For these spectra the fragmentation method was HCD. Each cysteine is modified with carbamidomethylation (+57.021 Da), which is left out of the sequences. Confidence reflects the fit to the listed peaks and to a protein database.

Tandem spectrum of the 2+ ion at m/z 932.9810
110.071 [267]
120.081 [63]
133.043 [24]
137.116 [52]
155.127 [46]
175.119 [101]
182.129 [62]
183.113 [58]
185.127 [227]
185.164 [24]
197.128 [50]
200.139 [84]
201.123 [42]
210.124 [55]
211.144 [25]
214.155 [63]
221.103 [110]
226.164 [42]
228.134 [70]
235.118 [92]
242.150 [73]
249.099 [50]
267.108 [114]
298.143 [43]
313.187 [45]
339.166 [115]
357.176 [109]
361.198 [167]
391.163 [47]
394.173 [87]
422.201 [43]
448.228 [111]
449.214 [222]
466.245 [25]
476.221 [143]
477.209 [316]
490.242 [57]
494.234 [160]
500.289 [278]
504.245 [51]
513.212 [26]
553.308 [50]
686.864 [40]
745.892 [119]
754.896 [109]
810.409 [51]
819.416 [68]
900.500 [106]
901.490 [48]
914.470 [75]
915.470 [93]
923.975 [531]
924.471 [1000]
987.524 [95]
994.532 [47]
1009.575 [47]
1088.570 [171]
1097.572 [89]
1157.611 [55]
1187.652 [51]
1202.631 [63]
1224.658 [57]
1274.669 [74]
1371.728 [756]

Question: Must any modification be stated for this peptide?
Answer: No modifications to list.

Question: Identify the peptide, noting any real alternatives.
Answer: QVEHPSVTSPLTVEWR (0.99)

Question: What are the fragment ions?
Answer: 175.119 = y1, 361.198 = y2, 490.242 = y3, 900.500 = y7, 987.524 = y8, 1088.570 = y9, 1187.652 = y10, 1274.669 = y11, 1371.728 = y12, 754.896 = y13 2+, 819.416 = y14 2+, 228.134 = b2, 357.176 = b3, 494.234 = b4, 745.892 = y13-H2O 2+, 810.409 = y14-H2O 2+, 210.124 = b2-H2O, 339.166 = b3-H2O, 476.221 = b4-H2O, 477.209 = b4-NH3, 200.139 = a2, 923.975 = precursor-H2O 2+, 924.471 = precursor-NH3 2+, 183.113 = int(VT-H2O), 201.123 = int(VT), 211.144 = int(PL), 235.118 = int(HP), 249.099 = int(EH-H2O), 267.108 = int(EH), 110.071 = Imm-H

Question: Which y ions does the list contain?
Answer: y1, y2, y3, y7, y8, y9, y10, y11, y12, y13 and y14.

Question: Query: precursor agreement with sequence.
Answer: Expected m/z 932.9812; deviation -0.2 ppm.

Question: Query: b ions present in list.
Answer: b2, b3 and b4.

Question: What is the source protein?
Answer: HLA class II histocompatibility antigen, DRB1 beta chain (HLA-DRB1, P01911), residues 203 to 218; it is shared, with other genes numbering 1.